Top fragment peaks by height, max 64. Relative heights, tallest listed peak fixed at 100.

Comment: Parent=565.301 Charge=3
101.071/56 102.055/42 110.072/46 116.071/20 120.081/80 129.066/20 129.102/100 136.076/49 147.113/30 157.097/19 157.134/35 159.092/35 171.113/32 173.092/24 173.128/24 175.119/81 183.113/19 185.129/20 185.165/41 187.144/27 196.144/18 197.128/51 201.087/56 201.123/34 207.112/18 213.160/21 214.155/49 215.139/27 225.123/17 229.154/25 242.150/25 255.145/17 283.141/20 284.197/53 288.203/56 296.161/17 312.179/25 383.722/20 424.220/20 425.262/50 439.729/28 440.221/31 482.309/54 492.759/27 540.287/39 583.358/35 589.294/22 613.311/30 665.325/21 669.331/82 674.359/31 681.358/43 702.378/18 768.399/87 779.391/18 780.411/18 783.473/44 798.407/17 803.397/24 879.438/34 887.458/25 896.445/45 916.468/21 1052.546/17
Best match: QLAELSGVQVEDLHR, high
Calculated mass: 1692.8795 Da
Matched intensity: 35%
Bond coverage: 8 of 14
Neutral mass: 1692.881 Da
Peak annotations:
a1: 101.07
imm(E): 102.06
imm(H): 110.07
y1: 175.12
a2: 214.16
b2-NH3: 225.12
b2: 242.15
b3-NH3: 296.16
y2: 312.18
b4-H2O: 424.22
y3: 425.26
y7-H2O 2+: 439.73
y7-NH3 2+: 440.22
y4: 540.29
y5: 669.33
b7-H2O: 681.36
y6: 768.40
y7-NH3: 879.44
y9: 1052.55

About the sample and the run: The sample was sourced from Drosophila melanogaster. Proteolysis was carried out with trypsin. MS/MS on Q Exactive, fragmentation by HCD.